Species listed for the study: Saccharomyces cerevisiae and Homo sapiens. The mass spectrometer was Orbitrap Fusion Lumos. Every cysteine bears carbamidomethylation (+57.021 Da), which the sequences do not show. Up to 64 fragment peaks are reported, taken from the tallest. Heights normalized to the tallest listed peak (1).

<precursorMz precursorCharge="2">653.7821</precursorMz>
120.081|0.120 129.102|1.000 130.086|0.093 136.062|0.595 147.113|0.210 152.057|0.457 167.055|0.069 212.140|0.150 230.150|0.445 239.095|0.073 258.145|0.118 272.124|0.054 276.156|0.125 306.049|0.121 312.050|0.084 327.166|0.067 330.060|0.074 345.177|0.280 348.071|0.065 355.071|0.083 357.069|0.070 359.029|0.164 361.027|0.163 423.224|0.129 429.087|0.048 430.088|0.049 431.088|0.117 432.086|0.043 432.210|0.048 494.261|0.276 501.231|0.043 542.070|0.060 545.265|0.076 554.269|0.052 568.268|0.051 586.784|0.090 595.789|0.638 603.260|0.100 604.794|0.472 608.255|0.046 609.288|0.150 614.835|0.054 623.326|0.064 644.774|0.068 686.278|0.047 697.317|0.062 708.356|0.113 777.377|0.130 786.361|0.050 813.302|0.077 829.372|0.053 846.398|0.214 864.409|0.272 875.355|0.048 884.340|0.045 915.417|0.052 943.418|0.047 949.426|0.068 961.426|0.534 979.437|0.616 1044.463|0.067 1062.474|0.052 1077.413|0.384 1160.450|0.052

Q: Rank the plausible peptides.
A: TKDSS(+79.97)VDAFEK, probability 0.98

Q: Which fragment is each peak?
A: 120.081 [imm F]; 129.102 [y1-H2O]; 130.086 [y1-NH3]; 147.113 [y1]; 212.140 [b2-H2O]; 230.150 [b2]; 258.145 [y2-H2O]; 276.156 [y2]; 327.166 [b3-H2O]; 345.177 [b3]; 423.224 [y3]; 432.210 [b4]; 494.261 [y4]; 501.231 [b5-H3PO4]; 554.269 [y10-H3PO4²⁺]; 603.260 [y10²⁺]; 604.794 [parent-H3PO4²⁺]; 609.288 [y5]; 644.774 [parent-H2O²⁺]; 708.356 [y6]; 777.377 [y7-H3PO4]; 786.361 [b8-H3PO4]; 813.302 [b7]; 864.409 [y8-H3PO4]; 875.355 [y7]; 884.340 [b8]; 979.437 [y9-H3PO4]; 1062.474 [b10-H3PO4]; 1077.413 [y9]; 1160.450 [b10]

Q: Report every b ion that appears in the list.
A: b2, b3, b4, b7, b8 and b10.

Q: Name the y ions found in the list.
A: y1, y2, y3, y4, y5, y6, y7, y9 and y10.

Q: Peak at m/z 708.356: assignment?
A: mz=708.356; ion=y6; description=the last 6 residues (VDAFEK), charge 1+

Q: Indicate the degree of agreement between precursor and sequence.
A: The deviation from the calculated m/z of 653.7818 is +0.5 ppm.